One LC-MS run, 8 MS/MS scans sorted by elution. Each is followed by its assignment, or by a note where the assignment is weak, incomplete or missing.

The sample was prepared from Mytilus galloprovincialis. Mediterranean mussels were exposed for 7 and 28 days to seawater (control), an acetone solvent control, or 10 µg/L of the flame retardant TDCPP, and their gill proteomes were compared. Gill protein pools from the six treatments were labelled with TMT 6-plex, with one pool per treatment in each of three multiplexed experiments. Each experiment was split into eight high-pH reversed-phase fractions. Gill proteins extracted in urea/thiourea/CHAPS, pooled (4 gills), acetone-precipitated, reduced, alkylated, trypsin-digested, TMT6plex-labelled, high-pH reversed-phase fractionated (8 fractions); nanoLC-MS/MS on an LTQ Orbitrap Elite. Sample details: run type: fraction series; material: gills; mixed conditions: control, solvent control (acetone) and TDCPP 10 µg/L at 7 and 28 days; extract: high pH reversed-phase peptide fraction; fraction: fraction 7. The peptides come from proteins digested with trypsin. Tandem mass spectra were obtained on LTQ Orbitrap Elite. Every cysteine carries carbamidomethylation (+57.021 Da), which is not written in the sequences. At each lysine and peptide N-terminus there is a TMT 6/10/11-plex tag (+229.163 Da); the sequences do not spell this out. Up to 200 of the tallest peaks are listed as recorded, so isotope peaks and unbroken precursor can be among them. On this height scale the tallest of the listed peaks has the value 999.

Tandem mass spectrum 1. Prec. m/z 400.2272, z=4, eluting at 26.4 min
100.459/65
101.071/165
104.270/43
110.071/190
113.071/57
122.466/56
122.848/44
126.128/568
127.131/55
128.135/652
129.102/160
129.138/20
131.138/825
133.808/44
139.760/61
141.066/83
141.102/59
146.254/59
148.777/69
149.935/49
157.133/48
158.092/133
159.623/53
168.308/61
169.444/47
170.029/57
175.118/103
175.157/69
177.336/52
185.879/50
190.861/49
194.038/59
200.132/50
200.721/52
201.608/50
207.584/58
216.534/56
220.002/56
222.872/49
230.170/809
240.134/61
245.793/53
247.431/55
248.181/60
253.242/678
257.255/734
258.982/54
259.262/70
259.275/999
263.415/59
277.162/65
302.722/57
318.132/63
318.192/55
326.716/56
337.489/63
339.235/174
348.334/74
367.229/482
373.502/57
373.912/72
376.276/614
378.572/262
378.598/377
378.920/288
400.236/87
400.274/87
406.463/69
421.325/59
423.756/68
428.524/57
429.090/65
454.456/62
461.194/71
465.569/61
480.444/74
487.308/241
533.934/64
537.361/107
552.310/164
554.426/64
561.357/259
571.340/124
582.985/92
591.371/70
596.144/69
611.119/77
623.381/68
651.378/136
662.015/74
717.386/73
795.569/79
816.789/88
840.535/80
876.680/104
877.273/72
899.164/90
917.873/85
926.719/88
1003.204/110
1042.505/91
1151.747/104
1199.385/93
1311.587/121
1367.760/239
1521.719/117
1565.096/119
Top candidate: no confident match

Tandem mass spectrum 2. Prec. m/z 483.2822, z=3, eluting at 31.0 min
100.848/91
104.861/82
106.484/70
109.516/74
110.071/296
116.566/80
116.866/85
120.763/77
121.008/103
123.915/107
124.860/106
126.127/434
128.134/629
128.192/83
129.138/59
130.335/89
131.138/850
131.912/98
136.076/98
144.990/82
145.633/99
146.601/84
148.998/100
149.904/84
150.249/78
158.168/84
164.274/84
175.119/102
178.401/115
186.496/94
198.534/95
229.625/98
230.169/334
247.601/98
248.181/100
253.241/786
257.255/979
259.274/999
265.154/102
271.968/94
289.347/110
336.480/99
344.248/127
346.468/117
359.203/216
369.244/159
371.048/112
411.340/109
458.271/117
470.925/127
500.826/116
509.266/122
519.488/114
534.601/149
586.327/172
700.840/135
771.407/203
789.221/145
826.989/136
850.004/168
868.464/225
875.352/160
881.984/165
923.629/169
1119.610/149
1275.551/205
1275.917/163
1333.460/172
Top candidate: RPPPANQVSPR
Assignment confidence: 90%
Other possibilities: none
What each peak is:
y1	175.119
y3	359.203
y4	458.271
y5	586.327
y7	771.407
y8	868.464
tag ion	230.169
reporter	126.127
reporter	128.134
reporter	129.138
reporter	131.138

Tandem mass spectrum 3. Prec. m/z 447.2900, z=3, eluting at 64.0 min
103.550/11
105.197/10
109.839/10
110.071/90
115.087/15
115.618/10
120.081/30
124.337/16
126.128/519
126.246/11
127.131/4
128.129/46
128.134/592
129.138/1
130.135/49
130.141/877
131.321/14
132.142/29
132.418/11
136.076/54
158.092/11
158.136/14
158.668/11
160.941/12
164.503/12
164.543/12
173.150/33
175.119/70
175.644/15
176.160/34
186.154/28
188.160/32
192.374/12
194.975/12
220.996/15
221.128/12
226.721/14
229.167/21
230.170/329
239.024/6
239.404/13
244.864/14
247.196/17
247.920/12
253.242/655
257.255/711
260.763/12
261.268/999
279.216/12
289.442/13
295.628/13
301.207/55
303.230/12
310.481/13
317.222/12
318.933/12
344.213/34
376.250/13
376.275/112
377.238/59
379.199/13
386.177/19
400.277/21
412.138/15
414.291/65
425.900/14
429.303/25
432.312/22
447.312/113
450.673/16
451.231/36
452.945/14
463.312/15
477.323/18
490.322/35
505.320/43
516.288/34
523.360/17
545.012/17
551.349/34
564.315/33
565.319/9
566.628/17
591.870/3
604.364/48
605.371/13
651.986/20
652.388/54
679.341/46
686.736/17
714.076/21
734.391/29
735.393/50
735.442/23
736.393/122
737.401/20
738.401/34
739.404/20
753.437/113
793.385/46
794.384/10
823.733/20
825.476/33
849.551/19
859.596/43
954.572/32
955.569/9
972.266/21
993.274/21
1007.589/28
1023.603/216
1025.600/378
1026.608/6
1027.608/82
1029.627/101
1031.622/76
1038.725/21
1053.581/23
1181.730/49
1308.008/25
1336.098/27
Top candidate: not identified

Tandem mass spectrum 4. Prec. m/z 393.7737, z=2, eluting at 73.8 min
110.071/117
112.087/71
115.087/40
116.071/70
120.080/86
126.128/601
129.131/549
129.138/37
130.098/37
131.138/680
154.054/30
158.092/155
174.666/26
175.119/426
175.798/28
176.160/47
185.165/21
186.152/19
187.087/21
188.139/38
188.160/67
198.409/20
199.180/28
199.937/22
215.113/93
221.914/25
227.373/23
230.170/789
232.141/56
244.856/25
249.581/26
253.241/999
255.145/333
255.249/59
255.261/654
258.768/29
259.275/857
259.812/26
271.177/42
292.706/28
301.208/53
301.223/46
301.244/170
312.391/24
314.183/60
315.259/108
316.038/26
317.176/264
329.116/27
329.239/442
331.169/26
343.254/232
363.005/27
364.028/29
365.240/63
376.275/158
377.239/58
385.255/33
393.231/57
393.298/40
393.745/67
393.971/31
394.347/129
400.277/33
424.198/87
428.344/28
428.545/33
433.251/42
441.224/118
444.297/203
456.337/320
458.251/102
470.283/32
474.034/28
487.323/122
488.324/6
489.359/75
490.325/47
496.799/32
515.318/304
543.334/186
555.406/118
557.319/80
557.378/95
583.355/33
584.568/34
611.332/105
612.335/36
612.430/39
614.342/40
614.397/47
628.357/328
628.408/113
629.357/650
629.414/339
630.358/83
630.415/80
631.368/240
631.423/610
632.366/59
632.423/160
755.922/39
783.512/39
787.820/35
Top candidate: unknown

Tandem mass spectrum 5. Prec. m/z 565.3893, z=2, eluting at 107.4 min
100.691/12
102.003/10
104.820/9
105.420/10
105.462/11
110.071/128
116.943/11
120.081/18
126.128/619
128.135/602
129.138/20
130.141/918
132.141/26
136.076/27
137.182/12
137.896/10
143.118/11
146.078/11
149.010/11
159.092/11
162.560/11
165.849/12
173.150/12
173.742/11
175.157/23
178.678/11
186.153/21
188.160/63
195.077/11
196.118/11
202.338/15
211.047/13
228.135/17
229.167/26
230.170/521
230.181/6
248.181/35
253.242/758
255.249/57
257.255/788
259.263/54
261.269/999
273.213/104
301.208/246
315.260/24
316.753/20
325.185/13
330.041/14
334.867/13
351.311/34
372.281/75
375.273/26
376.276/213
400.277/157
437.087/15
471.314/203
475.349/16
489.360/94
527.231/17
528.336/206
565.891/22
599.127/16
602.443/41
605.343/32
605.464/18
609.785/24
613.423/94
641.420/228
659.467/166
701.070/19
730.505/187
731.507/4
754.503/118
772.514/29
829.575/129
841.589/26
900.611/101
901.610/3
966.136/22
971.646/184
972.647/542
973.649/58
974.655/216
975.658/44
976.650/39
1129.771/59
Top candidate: AVAGLIK
Assignment confidence: 85%
Other possibilities: none
What each peak is:
y1	376.276
y2	489.360
y3	602.443
y4	659.467
y5	730.505
y6	829.575
b1	301.208
b2	400.277
b3	471.314
b4	528.336
b5	641.420
b6	754.503
a1	273.213
a2	372.281
a5	613.423
precursor	1129.771
int(VAG)	228.135
tag ion	230.170
reporter	126.128
reporter	128.135
reporter	129.138
reporter	130.141
y5+i	731.507

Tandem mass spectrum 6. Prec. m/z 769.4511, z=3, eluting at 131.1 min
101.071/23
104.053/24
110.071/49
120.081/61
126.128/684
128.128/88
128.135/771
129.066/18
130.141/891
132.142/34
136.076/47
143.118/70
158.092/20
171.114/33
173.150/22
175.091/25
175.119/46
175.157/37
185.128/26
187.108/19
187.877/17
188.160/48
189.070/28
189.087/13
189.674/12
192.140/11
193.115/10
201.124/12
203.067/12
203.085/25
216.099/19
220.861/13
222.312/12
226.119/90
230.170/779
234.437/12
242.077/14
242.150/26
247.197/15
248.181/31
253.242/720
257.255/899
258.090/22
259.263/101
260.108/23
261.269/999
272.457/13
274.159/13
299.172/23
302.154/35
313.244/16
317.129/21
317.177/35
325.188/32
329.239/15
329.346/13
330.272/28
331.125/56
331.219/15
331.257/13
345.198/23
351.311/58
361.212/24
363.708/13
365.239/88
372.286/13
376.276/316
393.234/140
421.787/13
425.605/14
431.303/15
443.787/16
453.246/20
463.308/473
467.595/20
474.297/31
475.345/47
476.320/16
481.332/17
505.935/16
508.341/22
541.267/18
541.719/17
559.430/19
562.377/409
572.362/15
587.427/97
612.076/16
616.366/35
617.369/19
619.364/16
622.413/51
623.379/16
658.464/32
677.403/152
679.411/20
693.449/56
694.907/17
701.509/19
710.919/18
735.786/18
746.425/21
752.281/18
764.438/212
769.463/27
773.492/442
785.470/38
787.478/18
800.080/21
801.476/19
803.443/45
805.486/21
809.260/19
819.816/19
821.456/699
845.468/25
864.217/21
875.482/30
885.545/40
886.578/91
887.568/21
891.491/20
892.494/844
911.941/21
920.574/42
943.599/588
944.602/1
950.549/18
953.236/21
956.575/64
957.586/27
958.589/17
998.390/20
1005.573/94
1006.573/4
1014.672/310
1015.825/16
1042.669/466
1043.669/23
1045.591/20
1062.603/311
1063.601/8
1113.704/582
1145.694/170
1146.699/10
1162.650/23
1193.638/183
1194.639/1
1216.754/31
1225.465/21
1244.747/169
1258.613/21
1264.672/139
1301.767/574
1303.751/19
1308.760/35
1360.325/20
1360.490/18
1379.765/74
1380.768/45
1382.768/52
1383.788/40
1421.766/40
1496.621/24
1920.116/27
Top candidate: VDKVAICLGTNDVSK
Assignment confidence: 70%
Other possibilities: VDKVAICGLTNDVSK (10%)
What each peak is (best match):
y1	376.276
y2	463.308
y3	562.377
y4	677.403
y6	892.494
y8	1062.603
b1	329.239
b7	1244.747
a7	1216.754
int(TND)	331.125
int(DKV)	572.362
tag ion	230.170
reporter	126.128
reporter	128.128
reporter	128.135
reporter	130.141
y8+i	1063.601

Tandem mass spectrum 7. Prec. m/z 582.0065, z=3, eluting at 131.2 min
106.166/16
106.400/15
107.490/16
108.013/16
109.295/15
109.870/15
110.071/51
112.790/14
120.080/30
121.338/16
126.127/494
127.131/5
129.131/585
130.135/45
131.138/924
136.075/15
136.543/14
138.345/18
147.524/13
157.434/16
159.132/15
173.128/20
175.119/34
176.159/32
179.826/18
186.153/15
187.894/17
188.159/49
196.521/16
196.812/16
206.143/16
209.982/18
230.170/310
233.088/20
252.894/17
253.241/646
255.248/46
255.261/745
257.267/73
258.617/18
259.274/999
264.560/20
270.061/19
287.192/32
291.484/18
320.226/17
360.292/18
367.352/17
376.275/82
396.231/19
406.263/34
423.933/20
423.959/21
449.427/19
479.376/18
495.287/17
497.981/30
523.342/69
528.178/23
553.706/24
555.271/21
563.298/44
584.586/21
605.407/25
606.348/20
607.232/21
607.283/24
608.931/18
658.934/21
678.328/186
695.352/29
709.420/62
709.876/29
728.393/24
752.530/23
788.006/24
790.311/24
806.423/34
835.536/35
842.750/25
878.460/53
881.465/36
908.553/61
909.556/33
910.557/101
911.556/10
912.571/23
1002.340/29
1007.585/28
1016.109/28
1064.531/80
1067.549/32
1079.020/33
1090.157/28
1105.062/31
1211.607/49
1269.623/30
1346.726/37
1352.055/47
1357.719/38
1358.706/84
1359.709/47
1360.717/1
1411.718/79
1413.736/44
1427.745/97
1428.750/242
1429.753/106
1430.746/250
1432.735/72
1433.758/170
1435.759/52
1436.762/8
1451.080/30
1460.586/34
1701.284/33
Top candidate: GFEDKWFK
Assignment confidence: 85%
Other possibilities: none
What each peak is:
y1	376.275
y2	523.342
y3	709.420
b1	287.192
b3	563.298
b4	678.328
a2	406.263
imm. F	120.080
tag ion	230.170
reporter	126.127
reporter	127.131
reporter	129.131
reporter	130.135
reporter	131.138

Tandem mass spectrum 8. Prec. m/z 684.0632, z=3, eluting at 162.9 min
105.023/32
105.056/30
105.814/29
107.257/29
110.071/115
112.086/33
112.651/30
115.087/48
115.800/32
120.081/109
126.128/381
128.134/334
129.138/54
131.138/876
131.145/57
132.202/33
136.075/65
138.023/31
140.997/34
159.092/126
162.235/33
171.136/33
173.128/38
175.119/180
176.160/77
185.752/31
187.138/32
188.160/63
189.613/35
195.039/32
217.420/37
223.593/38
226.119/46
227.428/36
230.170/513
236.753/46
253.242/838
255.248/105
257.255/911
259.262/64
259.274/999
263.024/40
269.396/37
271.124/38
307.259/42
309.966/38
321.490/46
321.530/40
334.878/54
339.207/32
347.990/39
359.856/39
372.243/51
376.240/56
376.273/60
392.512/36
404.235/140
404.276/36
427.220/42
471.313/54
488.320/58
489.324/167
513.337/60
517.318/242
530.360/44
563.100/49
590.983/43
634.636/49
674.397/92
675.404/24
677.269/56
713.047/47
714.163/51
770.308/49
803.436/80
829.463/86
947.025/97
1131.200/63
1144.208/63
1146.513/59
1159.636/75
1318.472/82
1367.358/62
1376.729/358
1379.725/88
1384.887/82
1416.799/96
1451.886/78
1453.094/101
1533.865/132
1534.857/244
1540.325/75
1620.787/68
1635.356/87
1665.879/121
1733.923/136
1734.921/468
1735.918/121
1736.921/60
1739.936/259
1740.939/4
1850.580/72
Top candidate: SSLPFEKEWLSLR
Assignment confidence: 75%
Other possibilities: none
What each peak is:
y1	175.119
y4	488.320
y5	674.397
y6	803.436
y10	1533.865
b2	404.235
b3	517.318
b10-H2O²⁺	829.463
a2	376.240
a3	489.324
imm. R-NH3	112.086
imm. F	120.081
imm. W	159.092
tag ion	230.170
reporter	126.128
reporter	128.134
reporter	129.138
reporter	131.138
reporter	131.145
y5+i	675.404
y10+i	1534.857